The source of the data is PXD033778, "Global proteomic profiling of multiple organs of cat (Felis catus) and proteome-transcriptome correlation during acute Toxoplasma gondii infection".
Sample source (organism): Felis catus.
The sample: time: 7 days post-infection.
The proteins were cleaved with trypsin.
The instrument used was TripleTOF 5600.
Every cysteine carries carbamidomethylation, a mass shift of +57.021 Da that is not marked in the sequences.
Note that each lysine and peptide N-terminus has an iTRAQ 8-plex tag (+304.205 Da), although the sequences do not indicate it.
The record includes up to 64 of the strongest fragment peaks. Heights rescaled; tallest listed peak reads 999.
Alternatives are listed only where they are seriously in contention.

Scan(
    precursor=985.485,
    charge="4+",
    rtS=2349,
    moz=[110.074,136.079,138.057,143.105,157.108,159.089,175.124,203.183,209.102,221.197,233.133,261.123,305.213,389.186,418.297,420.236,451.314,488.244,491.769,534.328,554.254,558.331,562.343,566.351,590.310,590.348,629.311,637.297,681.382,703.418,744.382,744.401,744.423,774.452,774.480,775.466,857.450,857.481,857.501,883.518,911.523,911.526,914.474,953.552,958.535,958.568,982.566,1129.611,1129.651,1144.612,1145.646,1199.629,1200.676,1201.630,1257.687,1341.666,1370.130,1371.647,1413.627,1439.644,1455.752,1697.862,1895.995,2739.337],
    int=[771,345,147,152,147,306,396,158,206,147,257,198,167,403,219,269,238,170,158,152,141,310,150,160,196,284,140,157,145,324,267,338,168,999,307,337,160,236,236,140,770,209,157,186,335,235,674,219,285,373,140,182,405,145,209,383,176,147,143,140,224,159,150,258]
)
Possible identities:
- DGLLAHAFAPGPGVGGDSHFDDDELWTLGEGQVVR - strong
Modifications: only the fixed ones
Calculated mass: 3937.9178 Da
Share of listed intensity explained: 38%
Backbone bonds with an ion: 14 of 34
Precursor neutral mass: 3937.911 Da
Fragment annotation: immonium H = 110.074 | b7 = 982.566 | b9 = 1200.676 | y10 = 1144.612 | y7 = 744.401 | y9 = 958.535 | b4 = 703.418 | y5 = 558.331 | b5 = 774.480 | immonium W = 159.089 | b3 = 590.348 | b1 = 420.236 | y8 = 857.481 | b8 = 1129.611 | y11 = 1257.687 | b6 = 911.526 | y26^2 = 1370.130 | tag ion = 305.213 | a3 = 562.343 | y1-H2O = 157.108